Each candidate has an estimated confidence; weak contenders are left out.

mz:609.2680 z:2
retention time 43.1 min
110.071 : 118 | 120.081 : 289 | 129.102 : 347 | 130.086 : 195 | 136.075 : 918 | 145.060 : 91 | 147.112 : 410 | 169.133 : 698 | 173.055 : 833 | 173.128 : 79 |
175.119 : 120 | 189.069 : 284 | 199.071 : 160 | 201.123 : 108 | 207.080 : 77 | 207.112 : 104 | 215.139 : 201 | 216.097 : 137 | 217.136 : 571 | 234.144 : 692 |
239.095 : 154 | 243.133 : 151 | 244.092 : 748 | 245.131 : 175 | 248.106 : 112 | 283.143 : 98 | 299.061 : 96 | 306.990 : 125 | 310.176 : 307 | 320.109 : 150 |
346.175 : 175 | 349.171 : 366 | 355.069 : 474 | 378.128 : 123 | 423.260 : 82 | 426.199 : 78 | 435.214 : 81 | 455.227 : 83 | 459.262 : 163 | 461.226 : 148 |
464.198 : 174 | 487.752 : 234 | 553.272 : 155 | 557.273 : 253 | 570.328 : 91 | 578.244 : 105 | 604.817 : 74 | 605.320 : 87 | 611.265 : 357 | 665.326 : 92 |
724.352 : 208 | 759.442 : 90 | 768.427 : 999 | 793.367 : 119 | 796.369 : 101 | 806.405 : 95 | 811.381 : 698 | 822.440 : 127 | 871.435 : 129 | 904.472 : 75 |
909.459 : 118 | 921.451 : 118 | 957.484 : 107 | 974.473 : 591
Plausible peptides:
* DGAYSLFDN[Deamidated]SK, probability 0.99
Mods: deamidation on N9 | Chemical formula: C53H76N12O21 | Calculated mass: 1216.5248 Da | Precursor mass error: -2.7 ppm | Matched intensity: 44% | Source protein: Mediator of RNA polymerase II transcription subunit 14 (MED14, O60244) | Organism: Homo sapiens
Labelled peaks: 147.112: y1, 234.144: y2, 349.171: y3, 464.198: y4, 611.265: y5, 724.352: y6, 811.381: y7, 173.055: b2, 244.092: b3, 129.102: y1-H2O, 130.086: y1-NH3, 793.367: y7-H2O, 145.060: a2, 216.097: a3, 173.128: internal SL-CO, 201.123: internal SL, 378.128: internal FDN[Deamidated], 120.081: F immonium, 136.075: Y immonium

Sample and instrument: Sample from Homo sapiens. Digestion of the proteins employed trypsin. MS/MS fragmentation: HCD.